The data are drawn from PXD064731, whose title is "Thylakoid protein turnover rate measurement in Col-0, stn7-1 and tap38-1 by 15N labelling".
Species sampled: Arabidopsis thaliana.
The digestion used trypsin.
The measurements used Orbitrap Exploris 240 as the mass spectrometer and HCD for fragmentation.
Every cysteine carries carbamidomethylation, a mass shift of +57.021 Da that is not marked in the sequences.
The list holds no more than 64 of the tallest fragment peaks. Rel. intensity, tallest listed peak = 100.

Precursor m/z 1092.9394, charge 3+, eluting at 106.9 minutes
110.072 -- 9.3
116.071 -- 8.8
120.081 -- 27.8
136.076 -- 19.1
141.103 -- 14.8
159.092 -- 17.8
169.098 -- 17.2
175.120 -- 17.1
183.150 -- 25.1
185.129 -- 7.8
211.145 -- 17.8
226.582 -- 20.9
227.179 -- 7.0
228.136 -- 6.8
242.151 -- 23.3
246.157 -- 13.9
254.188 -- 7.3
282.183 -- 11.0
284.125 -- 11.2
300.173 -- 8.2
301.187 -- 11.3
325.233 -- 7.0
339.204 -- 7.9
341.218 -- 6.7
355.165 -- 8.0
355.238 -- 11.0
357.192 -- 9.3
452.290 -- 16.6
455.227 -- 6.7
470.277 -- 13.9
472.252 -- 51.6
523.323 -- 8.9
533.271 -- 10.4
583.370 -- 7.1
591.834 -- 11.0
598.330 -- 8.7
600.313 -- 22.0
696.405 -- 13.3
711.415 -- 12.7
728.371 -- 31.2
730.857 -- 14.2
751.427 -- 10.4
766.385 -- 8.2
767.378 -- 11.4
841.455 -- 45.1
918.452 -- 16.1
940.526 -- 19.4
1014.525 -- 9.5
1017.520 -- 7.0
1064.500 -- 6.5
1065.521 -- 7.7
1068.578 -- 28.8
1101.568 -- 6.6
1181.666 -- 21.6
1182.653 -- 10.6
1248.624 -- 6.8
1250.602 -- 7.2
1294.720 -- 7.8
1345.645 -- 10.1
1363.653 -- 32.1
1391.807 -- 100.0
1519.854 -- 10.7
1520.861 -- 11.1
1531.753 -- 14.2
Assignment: IWGLLQSSESFDPAILQPILQVLQQPEAR, secure, 99%
Modified residues: none; Molecular formula: C150H238N38O44; Cleavages seen: 21 of 28; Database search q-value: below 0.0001; Observed mass: 3275.796 Da
Interpreted peaks:
m/z 120.081: immonium F
m/z 141.103: int. PA-CO
m/z 159.092: immonium W
m/z 169.098: int. PA
m/z 175.120: y1
m/z 183.150: int. PI-CO
m/z 185.129: int. AI
m/z 211.145: int. PI
m/z 228.136: int. QV
m/z 242.151: int. LQ
m/z 246.157: y2
m/z 282.183: int. PAI
m/z 284.125: int. DPA
m/z 300.173: b2
m/z 339.204: int. LQP
m/z 341.218: int. LQV
m/z 355.165: int. QPE
m/z 355.238: int. LLQ
m/z 357.192: b3
m/z 452.290: int. ILQP
m/z 455.227: y4-NH3
m/z 470.277: b4
m/z 472.252: y4
m/z 523.323: int. PAILQ
m/z 583.370: b5
m/z 600.313: y5
m/z 696.405: y12^2+
m/z 711.415: b6
m/z 728.371: y6
m/z 751.427: y13-H2O^2+
m/z 841.455: y7
m/z 940.526: y8
m/z 1014.525: b9
m/z 1068.578: y9
m/z 1101.568: b10
m/z 1181.666: y10
m/z 1248.624: b11
m/z 1345.645: b12-H2O
m/z 1363.653: b12
m/z 1391.807: y12
m/z 1519.854: y13
m/z 1520.861: y13 iso1
m/z 1531.753: b14